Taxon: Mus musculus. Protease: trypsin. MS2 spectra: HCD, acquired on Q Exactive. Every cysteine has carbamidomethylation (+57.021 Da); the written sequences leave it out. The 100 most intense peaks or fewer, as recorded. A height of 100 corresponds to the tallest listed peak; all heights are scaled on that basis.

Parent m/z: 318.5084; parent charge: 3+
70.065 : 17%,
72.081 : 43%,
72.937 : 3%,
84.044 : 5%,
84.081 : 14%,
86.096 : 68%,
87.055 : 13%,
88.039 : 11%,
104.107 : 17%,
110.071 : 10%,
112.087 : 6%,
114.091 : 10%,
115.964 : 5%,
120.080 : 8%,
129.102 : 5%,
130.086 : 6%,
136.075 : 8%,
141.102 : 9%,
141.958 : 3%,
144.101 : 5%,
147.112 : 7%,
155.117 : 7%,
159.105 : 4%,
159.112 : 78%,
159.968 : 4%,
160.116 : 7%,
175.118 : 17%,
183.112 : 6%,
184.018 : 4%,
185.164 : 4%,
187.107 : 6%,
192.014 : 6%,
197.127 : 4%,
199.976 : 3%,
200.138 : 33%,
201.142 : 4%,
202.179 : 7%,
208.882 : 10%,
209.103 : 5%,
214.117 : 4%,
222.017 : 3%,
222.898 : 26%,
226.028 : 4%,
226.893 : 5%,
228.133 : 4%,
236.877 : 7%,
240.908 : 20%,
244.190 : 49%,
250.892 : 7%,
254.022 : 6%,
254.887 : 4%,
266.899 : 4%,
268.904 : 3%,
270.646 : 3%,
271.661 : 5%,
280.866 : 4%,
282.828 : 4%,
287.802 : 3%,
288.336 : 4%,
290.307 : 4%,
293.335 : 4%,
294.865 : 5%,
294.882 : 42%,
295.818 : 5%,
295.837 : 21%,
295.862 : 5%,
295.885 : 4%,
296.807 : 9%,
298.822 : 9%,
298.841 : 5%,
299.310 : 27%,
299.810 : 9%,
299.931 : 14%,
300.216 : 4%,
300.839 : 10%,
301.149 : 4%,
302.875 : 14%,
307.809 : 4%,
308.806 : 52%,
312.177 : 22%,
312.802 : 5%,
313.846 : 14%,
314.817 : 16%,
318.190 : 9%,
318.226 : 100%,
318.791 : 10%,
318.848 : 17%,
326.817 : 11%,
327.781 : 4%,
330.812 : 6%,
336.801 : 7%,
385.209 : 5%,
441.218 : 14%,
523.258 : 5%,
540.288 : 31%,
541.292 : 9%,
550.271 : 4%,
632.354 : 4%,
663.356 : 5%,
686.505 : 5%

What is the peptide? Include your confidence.
SVNIVEHR - 99%

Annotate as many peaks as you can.
72.081 (Imm-V); 84.044 (Imm-E-H2O); 86.096 (Imm-L/I); 87.055 (Imm-N); 110.071 (Imm-H); 112.087 (Imm-R-NH3); 159.112 (a2); 160.116 (a2 M+1); 175.118 (y1); 187.107 (b2); 270.646 (y4++); 301.149 (b3); 312.177 (y2); 441.218 (y3); 523.258 (y4-NH3); 540.288 (y4); 541.292 (y4 M+1)

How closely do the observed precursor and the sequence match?
Referenced to the computed m/z of 318.5103, the error is -5.9 ppm.